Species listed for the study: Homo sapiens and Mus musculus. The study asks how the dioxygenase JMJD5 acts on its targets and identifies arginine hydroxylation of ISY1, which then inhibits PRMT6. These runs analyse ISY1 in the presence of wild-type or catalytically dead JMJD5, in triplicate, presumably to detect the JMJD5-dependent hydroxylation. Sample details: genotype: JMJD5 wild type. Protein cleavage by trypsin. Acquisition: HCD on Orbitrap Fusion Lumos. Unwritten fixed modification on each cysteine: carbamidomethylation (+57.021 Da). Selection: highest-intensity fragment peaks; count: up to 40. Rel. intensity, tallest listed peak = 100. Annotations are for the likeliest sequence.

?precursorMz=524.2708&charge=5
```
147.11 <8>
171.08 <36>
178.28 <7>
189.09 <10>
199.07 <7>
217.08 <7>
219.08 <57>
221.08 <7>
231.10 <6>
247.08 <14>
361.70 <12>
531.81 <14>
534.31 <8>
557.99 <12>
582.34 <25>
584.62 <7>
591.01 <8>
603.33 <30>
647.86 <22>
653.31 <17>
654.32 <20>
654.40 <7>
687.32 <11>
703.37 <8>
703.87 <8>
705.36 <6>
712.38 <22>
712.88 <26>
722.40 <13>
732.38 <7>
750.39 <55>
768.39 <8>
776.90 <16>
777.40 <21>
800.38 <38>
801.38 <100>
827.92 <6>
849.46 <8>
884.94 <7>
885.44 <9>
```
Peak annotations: {"147.11": "y1", "654.40": "y5", "531.81": "y9++", "582.34": "y10++", "647.86": "y11++", "712.38": "y12++", "776.90": "y13++", "884.94": "y15++", "603.33": "b5", "750.39": "b6", "849.46": "b7", "703.37": "y12-H2O++", "732.38": "b6-H2O", "653.31": "b11-H2O++", "722.40": "a6", "703.87": "y12-H2O++ iso1", "712.88": "y12++ iso1", "777.40": "y13++ iso1", "885.44": "y15++ iso1"}
Top hit: ERFLGFVDTEEMTGTHLHRTIK (prob. 90%)
PTMs: none; Theoretical neutral mass: 2616.3119 Da; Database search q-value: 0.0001; Protein match: Zinc finger MYM-type protein 1 (ZMYM1, Q5SVZ6); Residues: 677-698; Observed mass: 2616.318 Da